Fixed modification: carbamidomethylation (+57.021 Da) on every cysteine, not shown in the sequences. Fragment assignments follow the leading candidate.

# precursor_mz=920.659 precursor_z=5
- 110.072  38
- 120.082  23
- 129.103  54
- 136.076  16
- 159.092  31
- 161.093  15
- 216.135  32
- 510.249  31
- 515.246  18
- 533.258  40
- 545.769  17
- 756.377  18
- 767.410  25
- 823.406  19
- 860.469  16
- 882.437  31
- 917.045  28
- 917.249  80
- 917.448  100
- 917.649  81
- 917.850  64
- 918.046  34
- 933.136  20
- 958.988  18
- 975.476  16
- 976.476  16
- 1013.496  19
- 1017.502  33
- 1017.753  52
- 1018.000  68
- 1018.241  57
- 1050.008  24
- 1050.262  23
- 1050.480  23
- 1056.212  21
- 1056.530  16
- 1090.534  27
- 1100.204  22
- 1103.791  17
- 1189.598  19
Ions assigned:
- y(7), 767.410
- y(8), 882.437
- y(9) 2+, 510.249
- y(10), 1090.534
- y(10) 2+, 545.769
- y(11), 1189.598
- y(22) 3+, 823.406
- b(5), 533.258
- b(24) 3+, 933.136
- y(18)-H2O 2+, 1013.496
- b(5)-H2O, 515.246
- a(2), 161.093
- p-H2O 5+, 917.045
- p-NH3 5+, 917.249
- Imm-H, 110.072
- Imm-F, 120.082
- Imm-Y, 136.076
- Imm-W, 159.092
- p-NH3 5+ M+1, 917.448
- p-NH3 5+ M+2, 917.649
- p-NH3 5+ M+3, 917.850
Proposed peptide: STSKEPVDFEQWIEKDLVHTEGQLQNEEIVAHDGSATYLR
Assignment confidence: 60%
Neutral mass: 4598.259 Da

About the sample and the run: Sample source (organism): Homo sapiens. Digestion of the proteins employed trypsin. The peptide ions were fragmented by HCD.